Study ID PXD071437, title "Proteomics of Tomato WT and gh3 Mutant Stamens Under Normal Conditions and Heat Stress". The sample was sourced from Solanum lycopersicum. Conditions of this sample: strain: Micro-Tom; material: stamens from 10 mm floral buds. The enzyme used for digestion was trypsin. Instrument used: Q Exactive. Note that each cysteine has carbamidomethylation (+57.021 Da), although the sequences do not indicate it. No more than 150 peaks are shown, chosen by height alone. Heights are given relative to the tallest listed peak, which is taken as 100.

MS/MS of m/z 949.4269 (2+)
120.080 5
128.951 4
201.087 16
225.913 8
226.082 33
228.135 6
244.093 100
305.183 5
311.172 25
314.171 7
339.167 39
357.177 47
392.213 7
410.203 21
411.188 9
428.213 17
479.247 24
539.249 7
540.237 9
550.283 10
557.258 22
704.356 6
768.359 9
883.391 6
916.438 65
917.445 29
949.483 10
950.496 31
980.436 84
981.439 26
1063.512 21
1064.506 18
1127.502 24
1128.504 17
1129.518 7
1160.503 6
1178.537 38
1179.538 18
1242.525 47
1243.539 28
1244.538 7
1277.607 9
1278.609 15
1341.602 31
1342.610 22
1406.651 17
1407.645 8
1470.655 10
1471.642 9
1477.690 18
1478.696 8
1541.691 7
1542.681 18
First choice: ENIAEVDFPDAM[Oxidation]ASSGTK
Conf.: high, 99%
Mods: oxidation on M12
Precursor error: -1.0 ppm
Share of listed intensity explained: 86%
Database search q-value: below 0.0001
Taxon: Solanum lycopersicum
Precursor neutral mass: 1896.839 Da
Assigned peaks: 120.080: imm F, 201.087: int(AE), 226.082: b2-H2O, 228.135: int(NI), 244.093: b2, 305.183: y3, 314.171: int(IAE), 339.167: b3-H2O, 357.177: b3, 392.213: y4, 410.203: b4-H2O, 411.188: b4-NH3, 428.213: b4, 479.247: y5, 539.249: b5-H2O, 540.237: b5-NH3, 550.283: y6, 557.258: b5, 704.356: y8-CH4SO, 768.359: y8, 883.391: y9, 916.438: y10-CH4SO, 917.445: y10-CH4SO iso1, 980.436: y10, 981.439: y10 iso1, 1063.512: y11-CH4SO, 1127.502: y11, 1128.504: y11 iso1, 1178.537: y12-CH4SO, 1179.538: y12-CH4SO iso1, 1242.525: y12, 1243.539: y12 iso1, 1244.538: y12 iso2, 1277.607: y13-CH4SO, 1341.602: y13, 1342.610: y13 iso1, 1406.651: y14-CH4SO, 1407.645: y14-CH4SO iso1, 1470.655: y14, 1477.690: y15-CH4SO, 1478.696: y15-CH4SO iso1, 1541.691: y15